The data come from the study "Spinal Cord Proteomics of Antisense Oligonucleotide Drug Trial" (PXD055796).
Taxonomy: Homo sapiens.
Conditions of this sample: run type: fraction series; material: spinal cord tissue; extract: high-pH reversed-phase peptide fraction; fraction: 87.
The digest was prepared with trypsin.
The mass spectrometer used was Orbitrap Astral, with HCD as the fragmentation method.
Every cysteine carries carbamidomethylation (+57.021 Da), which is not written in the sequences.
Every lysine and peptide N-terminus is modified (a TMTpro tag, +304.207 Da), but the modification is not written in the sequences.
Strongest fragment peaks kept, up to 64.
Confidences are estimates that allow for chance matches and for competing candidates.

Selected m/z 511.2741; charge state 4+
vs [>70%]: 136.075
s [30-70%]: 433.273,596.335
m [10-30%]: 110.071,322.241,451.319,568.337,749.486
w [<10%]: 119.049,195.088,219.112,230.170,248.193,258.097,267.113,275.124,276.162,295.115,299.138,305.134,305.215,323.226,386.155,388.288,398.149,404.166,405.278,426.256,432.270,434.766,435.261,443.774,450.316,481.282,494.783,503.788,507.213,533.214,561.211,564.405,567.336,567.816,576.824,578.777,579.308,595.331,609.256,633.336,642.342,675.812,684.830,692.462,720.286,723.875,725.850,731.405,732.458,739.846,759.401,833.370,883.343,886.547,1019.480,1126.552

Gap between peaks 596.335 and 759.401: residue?
Between the peaks lies a gap of 163.066, matching tyrosine (Y), for which the residue mass is 163.063.

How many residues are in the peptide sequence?
It has 11 residues.

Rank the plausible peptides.
QYYMEHHGQLK (near certain)

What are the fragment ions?
136.08 (immonium Y), 433.27 (b1), 596.34 (b2), 451.32 (y1), 110.07 (immonium H), 749.49 (y4), 568.34 (a2), 642.34 (y8^2+), 564.41 (y2), 443.77 (y5^2+), 405.28 (a1), 305.22 (whole tag), 759.40 (b3), 675.81 (b8^2+), 398.15 (int. MEH), 576.82 (y7^2+), 195.09 (int. HG), 275.12 (int. HH), 886.55 (y5), 731.41 (a3), 579.31 (b2-NH3), 633.34 (y8-H2O^2+), 692.46 (y3), 567.82 (y7-H2O^2+), 404.17 (int. EHH), 732.46 (y4-NH3), 386.16 (int. EHH-H2O), 561.21 (int. YMEH), 1019.48 (b5), 503.79 (y6-NH3^2+), 739.85 (b9^2+), 723.88 (y9^2+), 578.78 (b6^2+), 435.26 (y5-NH3^2+)

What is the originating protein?
Tyrosine-protein phosphatase non-receptor type 11 (PTPN11, Q06124), residues 79 to 89.

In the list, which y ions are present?
y1, y2, y3, y4, y5, y7, y8 and y9.